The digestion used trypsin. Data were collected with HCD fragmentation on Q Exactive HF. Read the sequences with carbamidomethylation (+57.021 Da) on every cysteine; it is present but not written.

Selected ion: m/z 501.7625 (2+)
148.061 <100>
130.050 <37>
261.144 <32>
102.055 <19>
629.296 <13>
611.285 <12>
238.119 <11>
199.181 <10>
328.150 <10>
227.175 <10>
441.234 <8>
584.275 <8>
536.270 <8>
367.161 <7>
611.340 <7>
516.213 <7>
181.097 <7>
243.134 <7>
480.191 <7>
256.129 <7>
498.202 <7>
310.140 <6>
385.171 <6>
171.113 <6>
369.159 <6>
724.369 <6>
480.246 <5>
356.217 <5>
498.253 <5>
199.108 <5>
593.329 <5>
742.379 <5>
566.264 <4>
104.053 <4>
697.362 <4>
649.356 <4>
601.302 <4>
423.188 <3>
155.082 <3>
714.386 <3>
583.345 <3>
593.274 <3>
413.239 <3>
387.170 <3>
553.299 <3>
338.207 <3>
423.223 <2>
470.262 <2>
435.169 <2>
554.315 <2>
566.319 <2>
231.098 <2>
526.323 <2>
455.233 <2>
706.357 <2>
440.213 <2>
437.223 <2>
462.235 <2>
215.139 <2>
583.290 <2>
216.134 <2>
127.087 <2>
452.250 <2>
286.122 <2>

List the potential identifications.
* MGPTELLIE, 99%

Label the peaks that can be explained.
148.061 → y1
261.144 → y2
286.122 → b3
387.170 → b4
516.213 → b5
629.296 → b6
742.379 → b7
130.050 → y1-H2O
243.134 → y2-H2O
356.217 → y3-H2O
369.159 → b4-H2O
498.202 → b5-H2O
611.285 → b6-H2O
724.369 → b7-H2O
601.302 → a6
714.386 → a7
127.087 → int GP-CO
155.082 → int GP
171.113 → int PT-CO
181.097 → int PT-H2O
199.108 → int PT
199.181 → int LL-CO
227.175 → int LL
231.098 → int TE
238.119 → int GPT-H2O
256.129 → int GPT
310.140 → int PTE-H2O
328.150 → int PTE
385.171 → int GPTE
441.234 → int PTEL
554.315 → int PTELL
102.055 → E immonium
104.053 → M immonium

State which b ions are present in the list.
b3, b4, b5, b6 and b7.

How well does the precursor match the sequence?
Calculated m/z 501.7624 implies an error of +0.1 ppm.

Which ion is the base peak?
For m/z 148.061, the assignment is y1: the last residue (E), charge 1+.